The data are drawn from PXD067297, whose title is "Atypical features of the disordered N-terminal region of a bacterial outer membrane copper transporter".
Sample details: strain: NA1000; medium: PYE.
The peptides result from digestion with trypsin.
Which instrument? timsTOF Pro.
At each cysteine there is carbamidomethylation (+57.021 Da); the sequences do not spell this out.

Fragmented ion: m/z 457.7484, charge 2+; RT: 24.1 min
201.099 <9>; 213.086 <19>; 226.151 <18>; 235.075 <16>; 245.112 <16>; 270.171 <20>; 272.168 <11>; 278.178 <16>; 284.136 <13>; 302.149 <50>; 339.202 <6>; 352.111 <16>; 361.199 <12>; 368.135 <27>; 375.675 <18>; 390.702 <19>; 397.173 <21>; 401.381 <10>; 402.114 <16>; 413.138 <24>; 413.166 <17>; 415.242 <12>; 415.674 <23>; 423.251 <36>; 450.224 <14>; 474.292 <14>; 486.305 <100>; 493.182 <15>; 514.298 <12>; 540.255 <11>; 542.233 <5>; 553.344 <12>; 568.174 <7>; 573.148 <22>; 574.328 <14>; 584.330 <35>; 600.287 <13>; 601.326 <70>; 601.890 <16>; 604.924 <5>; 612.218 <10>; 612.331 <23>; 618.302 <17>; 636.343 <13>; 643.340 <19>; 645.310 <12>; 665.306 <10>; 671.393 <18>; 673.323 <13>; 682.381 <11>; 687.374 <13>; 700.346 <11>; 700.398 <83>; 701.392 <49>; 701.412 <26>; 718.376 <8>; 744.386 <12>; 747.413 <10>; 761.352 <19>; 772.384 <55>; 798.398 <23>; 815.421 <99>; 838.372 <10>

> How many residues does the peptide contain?
Its length is 8 residues.

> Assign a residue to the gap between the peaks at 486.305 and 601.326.
gap=115.021; residue=aspartate (D); residue mass=115.027

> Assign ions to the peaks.
272.168 [y2 +PR], 486.305 [y4 +TI], 601.326 [y5 +D], 700.398 [y6 +V], 815.421 [y7 +D], 643.340 [b6], 682.381 [y6-H2O], 798.398 [y7-NH3]

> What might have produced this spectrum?
VDVDTIPR (0.99)

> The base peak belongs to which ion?
Peak m/z 486.305 -> y4: the last 4 residues (TIPR), charge 1+.

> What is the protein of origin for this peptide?
TonB-dependent outer membrane receptor ChvT (chvT, A0A0H3CCA6), residues 139 to 146.